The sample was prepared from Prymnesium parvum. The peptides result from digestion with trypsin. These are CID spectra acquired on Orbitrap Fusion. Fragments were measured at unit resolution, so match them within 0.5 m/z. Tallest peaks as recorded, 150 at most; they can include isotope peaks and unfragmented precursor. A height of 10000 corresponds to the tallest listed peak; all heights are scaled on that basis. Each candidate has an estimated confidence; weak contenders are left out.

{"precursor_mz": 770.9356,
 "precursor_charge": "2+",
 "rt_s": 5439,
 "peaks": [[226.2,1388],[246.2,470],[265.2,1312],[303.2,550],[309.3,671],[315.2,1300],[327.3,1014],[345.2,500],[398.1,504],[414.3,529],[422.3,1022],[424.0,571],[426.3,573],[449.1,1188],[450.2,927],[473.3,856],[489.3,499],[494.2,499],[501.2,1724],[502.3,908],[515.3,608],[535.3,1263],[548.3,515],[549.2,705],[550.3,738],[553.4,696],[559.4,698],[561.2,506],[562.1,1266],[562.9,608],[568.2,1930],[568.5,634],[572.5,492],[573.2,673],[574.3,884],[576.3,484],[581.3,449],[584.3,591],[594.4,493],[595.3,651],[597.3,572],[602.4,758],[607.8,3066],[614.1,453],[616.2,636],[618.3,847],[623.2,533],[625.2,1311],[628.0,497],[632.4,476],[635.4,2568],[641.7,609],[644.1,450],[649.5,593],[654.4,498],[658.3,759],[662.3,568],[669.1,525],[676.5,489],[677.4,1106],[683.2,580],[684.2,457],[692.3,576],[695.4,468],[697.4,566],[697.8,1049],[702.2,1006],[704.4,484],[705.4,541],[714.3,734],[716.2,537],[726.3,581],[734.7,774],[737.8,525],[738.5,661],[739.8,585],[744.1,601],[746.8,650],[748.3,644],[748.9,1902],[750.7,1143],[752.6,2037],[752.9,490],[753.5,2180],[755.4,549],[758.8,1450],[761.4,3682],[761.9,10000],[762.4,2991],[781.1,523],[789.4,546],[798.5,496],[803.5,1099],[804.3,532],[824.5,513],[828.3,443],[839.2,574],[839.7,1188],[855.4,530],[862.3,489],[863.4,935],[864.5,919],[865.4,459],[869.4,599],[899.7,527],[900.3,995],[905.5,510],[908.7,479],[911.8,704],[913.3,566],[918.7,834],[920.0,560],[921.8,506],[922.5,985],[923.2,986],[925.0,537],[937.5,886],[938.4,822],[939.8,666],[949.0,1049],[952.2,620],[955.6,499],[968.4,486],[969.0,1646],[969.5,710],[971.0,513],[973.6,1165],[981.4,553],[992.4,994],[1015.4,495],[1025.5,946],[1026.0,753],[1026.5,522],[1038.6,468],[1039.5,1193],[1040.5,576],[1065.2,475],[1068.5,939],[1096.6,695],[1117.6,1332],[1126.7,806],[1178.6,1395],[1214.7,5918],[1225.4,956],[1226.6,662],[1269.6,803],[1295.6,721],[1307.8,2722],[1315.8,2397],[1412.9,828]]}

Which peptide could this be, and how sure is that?
1. KPTPPGVLQFLESK (0.99)

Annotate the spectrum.
226.2 is b2+; 309.3 is b3-H2O+; 327.3 is b3+; 345.2 is y3-H2O+; 607.8 is y11++; 677.4 is b7+; 761.9 is parent-H2O++; 864.5 is y7+; 865.4 is y7+ isotope; 918.7 is b9+; 1117.6 is y10+; 1178.6 is b11+; 1214.7 is y11+; 1307.8 is b12+; 1315.8 is y12+; 1412.9 is y13+

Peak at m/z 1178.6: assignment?
Peak at m/z 1178.6, assigned b11+: the first 11 residues (KPTPPGVLQFL), charge 1+.

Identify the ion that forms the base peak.
The peak at m/z 761.9 is assigned to parent-H2O++, which represents the whole peptide after loss of water.